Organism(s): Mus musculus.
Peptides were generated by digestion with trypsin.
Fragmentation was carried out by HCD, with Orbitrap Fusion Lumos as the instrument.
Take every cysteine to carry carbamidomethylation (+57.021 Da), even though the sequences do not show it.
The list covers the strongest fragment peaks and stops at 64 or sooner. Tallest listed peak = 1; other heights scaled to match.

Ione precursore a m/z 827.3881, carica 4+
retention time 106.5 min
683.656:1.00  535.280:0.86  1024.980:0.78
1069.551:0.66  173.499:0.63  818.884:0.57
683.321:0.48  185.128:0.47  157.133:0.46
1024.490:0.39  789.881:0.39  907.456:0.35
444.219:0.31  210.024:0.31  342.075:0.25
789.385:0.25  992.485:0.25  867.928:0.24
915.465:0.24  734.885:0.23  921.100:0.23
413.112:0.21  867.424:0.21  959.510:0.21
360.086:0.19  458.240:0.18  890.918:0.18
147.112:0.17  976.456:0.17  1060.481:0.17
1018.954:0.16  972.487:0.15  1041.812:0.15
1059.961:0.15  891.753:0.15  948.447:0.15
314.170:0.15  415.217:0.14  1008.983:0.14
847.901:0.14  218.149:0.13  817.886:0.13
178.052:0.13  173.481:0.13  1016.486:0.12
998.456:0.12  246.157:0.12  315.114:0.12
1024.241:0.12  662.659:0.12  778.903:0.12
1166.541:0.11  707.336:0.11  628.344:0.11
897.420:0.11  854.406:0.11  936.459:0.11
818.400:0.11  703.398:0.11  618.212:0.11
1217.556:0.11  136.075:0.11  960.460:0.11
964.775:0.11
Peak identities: y1 at 147.11, y2 at 218.15, y7 at 703.40, y9 at 915.47, y9²⁺ at 458.24, y10 at 972.49, y11 at 1069.55, y11²⁺ at 535.28, y18²⁺ at 890.92, y20²⁺ at 1008.98, y23²⁺ at 1166.54, y25³⁺ at 854.41, y26³⁺ at 897.42, y27³⁺ at 921.10, y28³⁺ at 964.78, y29³⁺ at 998.46, b2 at 185.13, b3 at 314.17, b4 at 415.22, b20-H2O²⁺ at 1059.96, a2 at 157.13
Candidates, best first:
1. ALETMAEQTTDVVHSPSTDTTPGPDTEAALAK + a sodium ion in place of a proton (+21.982 Da) (site open) (weak, 40%)
Precursor neutral mass: 3305.523 Da